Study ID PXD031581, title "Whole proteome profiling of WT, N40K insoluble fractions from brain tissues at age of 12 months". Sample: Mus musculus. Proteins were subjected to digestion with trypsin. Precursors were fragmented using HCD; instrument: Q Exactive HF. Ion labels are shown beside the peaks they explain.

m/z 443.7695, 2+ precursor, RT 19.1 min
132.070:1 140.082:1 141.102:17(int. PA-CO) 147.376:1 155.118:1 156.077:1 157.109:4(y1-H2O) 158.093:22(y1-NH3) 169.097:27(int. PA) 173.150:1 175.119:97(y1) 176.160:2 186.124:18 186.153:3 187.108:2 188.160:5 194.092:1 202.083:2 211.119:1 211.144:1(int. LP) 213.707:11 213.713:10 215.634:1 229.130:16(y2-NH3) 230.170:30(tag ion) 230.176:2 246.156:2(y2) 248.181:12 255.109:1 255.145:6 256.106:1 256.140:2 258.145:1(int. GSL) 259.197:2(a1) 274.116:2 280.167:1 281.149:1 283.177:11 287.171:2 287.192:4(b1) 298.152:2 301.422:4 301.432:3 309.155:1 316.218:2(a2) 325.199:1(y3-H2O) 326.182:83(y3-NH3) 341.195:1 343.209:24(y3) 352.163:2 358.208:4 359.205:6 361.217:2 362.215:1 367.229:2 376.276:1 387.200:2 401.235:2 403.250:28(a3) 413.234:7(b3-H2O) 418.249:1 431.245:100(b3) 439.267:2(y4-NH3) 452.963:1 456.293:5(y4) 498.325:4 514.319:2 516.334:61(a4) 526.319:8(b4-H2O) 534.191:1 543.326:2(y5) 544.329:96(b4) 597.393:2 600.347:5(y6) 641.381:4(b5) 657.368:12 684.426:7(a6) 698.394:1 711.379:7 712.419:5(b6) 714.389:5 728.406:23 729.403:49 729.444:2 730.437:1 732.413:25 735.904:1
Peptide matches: {"[TMT6plex]-GGSLPAR": "99%"}
Chemical formula: C35[13C]4H68N11[15N]O11
Explained intensity: 70%
Backbone bonds with an ion: 6 of 6
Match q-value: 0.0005
Neutral mass: 885.524 Da
Stretches of unproven order: none